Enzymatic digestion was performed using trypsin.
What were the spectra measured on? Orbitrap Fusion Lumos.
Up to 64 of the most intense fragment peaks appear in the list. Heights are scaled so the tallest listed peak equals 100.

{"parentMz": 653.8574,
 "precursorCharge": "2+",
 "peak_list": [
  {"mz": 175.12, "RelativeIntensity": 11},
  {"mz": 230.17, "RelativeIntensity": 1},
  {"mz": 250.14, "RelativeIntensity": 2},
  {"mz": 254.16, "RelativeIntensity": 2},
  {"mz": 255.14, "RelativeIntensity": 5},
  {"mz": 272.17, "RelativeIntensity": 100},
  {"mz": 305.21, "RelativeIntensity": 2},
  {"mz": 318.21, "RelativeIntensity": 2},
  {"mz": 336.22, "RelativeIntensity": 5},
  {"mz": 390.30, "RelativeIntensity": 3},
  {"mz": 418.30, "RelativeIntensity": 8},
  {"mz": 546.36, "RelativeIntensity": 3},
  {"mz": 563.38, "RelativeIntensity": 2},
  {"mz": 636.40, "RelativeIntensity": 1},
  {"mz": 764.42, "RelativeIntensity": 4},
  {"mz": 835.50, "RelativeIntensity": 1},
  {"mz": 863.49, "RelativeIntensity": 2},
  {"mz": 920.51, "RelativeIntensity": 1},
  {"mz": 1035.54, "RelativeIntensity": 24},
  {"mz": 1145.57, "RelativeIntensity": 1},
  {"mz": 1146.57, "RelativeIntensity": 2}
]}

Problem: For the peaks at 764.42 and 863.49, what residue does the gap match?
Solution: Here the gap is 99.07, a match for valine (V) with its residue mass of 99.07.

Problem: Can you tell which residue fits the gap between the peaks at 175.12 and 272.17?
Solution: The residue mass of proline (P) is 97.05, which matches the gap of 97.05.

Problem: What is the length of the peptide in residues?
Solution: Its length is 8 residues.

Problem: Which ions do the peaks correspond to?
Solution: {"y1": 175.12, "y2": 272.17, "b1": 418.30, "b2": 546.36, "b3": 764.42, "b4": 863.49, "b5": 920.51, "b6": 1035.54, "y2-H2O": 254.16, "y2-NH3": 255.14, "a1": 390.30, "a4": 835.50, "tag ion": 305.21}

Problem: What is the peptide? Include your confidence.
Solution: [+304.2071]-IQW[+31.9898]VGDPR - 90%

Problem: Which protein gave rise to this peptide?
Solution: Myelin protein P0 (Mpz, P27573), residues 99 to 106.

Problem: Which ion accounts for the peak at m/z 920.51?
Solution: The peak at m/z 920.51 belongs to b5, i.e. the first 5 residues (IQWVG), charge 1+.

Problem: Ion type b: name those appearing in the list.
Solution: b1, b2, b3, b4, b5 and b6.